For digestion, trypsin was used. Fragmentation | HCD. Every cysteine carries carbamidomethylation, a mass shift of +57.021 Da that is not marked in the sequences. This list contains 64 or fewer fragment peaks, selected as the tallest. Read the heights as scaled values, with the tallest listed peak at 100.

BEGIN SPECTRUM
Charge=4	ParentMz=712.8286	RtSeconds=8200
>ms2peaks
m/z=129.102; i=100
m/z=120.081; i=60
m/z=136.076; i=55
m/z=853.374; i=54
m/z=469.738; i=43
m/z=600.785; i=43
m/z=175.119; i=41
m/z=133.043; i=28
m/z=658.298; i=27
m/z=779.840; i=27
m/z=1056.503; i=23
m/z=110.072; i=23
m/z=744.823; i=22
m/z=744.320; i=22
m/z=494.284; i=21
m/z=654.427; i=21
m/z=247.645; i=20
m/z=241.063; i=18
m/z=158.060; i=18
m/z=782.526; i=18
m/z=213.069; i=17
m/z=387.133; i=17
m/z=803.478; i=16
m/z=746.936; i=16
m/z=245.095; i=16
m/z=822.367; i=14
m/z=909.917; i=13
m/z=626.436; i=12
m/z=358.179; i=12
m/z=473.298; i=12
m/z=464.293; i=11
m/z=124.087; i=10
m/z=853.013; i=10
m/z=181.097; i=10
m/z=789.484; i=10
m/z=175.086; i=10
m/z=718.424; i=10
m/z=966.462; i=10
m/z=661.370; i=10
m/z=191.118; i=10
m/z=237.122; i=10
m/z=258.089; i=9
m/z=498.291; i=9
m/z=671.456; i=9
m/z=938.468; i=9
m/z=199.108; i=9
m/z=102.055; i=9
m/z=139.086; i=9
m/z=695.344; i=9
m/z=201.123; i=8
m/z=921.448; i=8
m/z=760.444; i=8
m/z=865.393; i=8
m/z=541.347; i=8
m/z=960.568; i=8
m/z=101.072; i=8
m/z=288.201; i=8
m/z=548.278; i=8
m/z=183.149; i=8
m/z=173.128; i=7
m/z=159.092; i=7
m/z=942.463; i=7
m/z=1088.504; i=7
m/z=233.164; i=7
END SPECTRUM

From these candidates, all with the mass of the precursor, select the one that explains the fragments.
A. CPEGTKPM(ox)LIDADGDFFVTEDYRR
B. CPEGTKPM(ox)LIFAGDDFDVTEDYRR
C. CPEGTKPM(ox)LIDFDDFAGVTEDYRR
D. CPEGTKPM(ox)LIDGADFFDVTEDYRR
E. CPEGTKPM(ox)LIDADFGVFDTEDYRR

Answer: B
b and y ions with a match: 11 for A, 15 for B, 11 for C, 13 for D and 10 for E.

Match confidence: very strong
Assigned peaks: 102.06 -> immonium E | 120.08 -> immonium F | 133.04 -> a1 | 136.08 -> immonium Y | 173.13 -> int. VT-28 | 175.12 -> y1 | 201.12 -> int. VT | 245.10 -> int. PM(ox) | 247.65 -> y3(2+) | 258.09 -> b2 | 358.18 -> int. PM(ox)L | 387.13 -> b3 | 469.74 -> y7(2+) | 494.28 -> y3 | 600.79 -> y9(2+) | 658.30 -> y10(2+) | 744.32 -> y12(2+) | 744.82 -> y12(2+) iso1 | 779.84 -> y13(2+) | 822.37 -> y6-17 | 853.37 -> y14(2+) | 909.92 -> y15(2+) | 921.45 -> y7-17 | 938.47 -> y7 | 966.46 -> y16(2+) | 1056.50 -> y18-64(2+) | 1088.50 -> y18(2+)